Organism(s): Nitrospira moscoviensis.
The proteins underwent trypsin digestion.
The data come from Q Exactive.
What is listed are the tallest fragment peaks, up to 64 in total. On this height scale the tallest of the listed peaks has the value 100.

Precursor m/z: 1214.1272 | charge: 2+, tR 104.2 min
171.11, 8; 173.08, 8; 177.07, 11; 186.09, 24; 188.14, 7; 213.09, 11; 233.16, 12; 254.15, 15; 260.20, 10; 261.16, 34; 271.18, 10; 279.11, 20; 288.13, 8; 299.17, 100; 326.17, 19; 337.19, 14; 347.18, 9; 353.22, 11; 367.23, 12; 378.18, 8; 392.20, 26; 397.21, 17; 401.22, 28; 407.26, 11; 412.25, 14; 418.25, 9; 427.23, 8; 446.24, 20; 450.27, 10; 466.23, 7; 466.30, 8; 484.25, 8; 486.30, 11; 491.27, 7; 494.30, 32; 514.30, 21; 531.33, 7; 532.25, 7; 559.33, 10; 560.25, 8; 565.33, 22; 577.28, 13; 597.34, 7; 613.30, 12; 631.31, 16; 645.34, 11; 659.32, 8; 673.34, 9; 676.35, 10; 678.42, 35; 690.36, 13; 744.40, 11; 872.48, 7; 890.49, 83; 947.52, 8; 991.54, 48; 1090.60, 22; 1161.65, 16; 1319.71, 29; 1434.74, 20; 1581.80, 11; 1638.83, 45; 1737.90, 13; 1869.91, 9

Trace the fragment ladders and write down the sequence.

The neutral mass is 2426.240 Da for the 2+ precursor at m/z 1214.1272.

Start at 19.018 (water plus a proton) and follow the y series from the C-terminus:
y2 260.20: +241.18 = a gap (could be K + L/I, in either order)
y3 407.26: +147.06 = F
y4 494.30: +87.04 = S
y5 565.33: +71.03 = A
y6 678.42: +113.09 = L/I
y8 890.49: +212.07 = a gap (could be D + P, in either order)
y9 991.54: +101.05 = T
y10 1090.60: +99.06 = V
y11 1161.65: +71.05 = A
y13 1319.71: +158.06 = a gap (could be A + S, or G + T, in either order)
y14 1434.74: +115.03 = D
y15 1581.80: +147.06 = F
y16 1638.83: +57.03 = G
y17 1737.90: +99.07 = V
Spacing between the final y ion and MH+: 689.35 = a gap (residues unknown)

b series, read from the N-terminus, starting from a proton (1.007):
b2 171.11: +170.10 = a gap (could be A + V, or G + L/I, in either order)
b3 299.17: +128.06 = Q
b4 412.25: +113.08 = L/I
b5 559.33: +147.08 = F
b6 690.36: +131.03 = M

Putting the steps together: {170.10}QLFMVGFD{158.06}AVT{212.07}LASF{241.18}. This is not a full sequence. Each L may be isoleucine.

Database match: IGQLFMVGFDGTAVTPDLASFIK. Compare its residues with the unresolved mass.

IG weighs 170.106, for the gap of 170.10.
GT weighs 158.069, for the gap of 158.06.
PD weighs 212.080, for the gap of 212.07.
IK weighs 241.179, for the gap of 241.18.
Peptide mass: 2426.256 Da (calculated).

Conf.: 99%
What each peak is:
| m/z | ion |
|---|---|
| 171.11 | b2 |
| 186.09 | int(GQ) |
| 213.09 | int(PD) |
| 233.16 | int(LF-CO) |
| 260.20 | y2 |
| 261.16 | int(LF) |
| 271.18 | a3 |
| 279.11 | int(FM) |
| 288.13 | int(MVG) |
| 299.17 | b3 |
| 326.17 | int(PDL) |
| 378.18 | int(FMV) |
| 392.20 | int(LFM) |
| 397.21 | int(PDLA) |
| 407.26 | y3 |
| 412.25 | b4 |
| 446.24 | int(GQLF) |
| 491.27 | int(LFMV) |
| 494.30 | y4 |
| 531.33 | a5 |
| 559.33 | b5 |
| 565.33 | y5 |
| 631.31 | int(PDLASF) |
| 673.34 | b6-NH3 |
| 678.42 | y6 |
| 690.36 | b6 |
| 872.48 | y8-H2O |
| 890.49 | y8 |
| 991.54 | y9 |
| 1090.60 | y10 |
| 1161.65 | y11 |
| 1319.71 | y13 |
| 1434.74 | y14 |
| 1581.80 | y15 |
| 1638.83 | y16 |
| 1737.90 | y17 |